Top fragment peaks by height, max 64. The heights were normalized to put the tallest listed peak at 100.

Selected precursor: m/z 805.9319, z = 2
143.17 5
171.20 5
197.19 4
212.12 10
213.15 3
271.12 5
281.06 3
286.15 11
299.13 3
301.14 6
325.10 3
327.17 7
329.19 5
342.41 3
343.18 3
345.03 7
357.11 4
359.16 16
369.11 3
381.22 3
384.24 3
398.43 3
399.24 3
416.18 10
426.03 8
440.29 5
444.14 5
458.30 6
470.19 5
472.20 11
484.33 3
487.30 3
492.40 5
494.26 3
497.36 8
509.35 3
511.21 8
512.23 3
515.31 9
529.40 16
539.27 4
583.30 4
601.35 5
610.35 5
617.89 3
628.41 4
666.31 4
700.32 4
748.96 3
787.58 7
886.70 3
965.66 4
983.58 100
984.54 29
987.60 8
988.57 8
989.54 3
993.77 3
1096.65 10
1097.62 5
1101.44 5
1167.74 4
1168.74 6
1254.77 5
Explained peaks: y3 +PSR = 359.16, y4 +L = 472.20, y5 +E = 601.35, y6 +W = 787.58, y8 +PV = 983.58, y8^2 = 492.40, y9 +L = 1096.65, y10 +A = 1167.74, y11 +S = 1254.77, b2 +AV = 171.20, b3 +D = 286.15, b4 +A = 357.11, b6 +SA = 515.31, b7 +L = 628.41, y5-H2O = 583.30, b6-H2O = 497.36, b7-H2O = 610.35, a2 = 143.17, a4 = 329.19, a5 = 416.18, a6 = 487.30, y8+i = 984.54, y9+i = 1097.62
Shortlist: {"AVDASALPVWELPSR": "99%"}
Elemental formula: C73H115N19O22 | Calculated mass: 1609.8464 Da | Matched intensity: 58% | Bond coverage: 10 of 14 | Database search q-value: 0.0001 | Neutral mass: 1609.849 Da

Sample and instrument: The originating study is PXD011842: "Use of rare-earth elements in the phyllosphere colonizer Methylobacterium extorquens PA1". Sample origin: Methylorubrum extorquens PA1. Sample details: strain: PA1; material: bacterial cells; setting: in planta (Arabidopsis thaliana phyllosphere). Digestion enzyme: trypsin. Acquisition details: instrument Orbitrap Fusion, fragmentation HCD. The fragment scans are low resolution (about ±0.5 m/z).